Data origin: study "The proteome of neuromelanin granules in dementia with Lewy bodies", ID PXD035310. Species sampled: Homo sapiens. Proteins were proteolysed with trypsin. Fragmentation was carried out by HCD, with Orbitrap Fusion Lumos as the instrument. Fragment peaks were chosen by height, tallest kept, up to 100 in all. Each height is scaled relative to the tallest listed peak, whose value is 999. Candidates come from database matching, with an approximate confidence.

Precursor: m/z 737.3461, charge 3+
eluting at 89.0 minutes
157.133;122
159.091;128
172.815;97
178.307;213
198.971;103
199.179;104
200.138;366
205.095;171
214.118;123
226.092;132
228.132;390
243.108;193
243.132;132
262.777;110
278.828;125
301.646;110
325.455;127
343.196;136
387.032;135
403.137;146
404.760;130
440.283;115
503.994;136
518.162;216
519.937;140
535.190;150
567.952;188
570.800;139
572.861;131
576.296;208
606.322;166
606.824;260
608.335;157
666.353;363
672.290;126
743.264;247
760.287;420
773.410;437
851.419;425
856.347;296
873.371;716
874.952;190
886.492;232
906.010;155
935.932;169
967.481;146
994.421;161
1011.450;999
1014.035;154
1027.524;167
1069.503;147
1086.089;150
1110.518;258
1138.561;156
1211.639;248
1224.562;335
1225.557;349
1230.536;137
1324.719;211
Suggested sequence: (cam)-GQC(cam)DLELINVC(cam)NENSLFK
ID confidence: 70%
Alternatives: none
Neutral mass: 2209.016 Da
Explained peaks:
b2: 243.108
b3: 403.137
internal LINV: 440.283
b4: 518.162
y5: 608.335
b6-NH3: 743.264
b6: 760.287
y7: 851.419
b7-NH3: 856.347
b7: 873.371
y8-NH3: 994.421
y8: 1011.450
y9: 1110.518
y10: 1224.562
y10 13C: 1225.557